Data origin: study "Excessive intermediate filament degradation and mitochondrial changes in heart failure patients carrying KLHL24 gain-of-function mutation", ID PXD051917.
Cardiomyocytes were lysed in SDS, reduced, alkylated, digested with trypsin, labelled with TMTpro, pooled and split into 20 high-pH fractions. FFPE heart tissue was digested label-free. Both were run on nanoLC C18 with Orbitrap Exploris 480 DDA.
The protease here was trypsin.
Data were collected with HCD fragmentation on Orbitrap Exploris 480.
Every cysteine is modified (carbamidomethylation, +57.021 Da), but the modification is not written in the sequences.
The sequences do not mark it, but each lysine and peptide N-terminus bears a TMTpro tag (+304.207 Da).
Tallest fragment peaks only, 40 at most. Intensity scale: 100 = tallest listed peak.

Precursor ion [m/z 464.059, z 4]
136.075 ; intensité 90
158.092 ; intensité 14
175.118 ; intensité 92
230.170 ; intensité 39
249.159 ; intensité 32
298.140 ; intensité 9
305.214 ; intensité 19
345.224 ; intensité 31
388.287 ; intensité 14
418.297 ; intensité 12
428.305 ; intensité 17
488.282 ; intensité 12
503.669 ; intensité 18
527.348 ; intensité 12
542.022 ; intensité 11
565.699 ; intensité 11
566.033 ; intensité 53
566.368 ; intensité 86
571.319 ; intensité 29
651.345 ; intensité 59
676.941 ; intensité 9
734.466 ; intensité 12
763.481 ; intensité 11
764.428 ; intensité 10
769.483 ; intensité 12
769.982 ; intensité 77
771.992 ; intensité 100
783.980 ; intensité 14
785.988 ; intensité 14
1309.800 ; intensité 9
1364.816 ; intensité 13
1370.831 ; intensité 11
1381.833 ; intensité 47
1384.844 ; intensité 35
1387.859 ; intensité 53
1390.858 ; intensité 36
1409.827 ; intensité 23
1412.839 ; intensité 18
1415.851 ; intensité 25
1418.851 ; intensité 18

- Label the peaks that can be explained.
  175.118: y1
345.224: y3
571.319: y5
418.297: b1
428.305: b3^3
503.669: b5^3
527.348: b6^3
158.092: y1-NH3
305.214: whole tag

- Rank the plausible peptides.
  1) LKKPEAVR: secure, 98%

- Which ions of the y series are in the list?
  y1, y3 and y5.

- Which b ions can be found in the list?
  b1, b3, b5 and b6.

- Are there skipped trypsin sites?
  1, C-terminal to K2.

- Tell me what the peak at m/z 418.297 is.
  What appears at m/z 418.297 is b1, namely the first residue (L), charge 1+.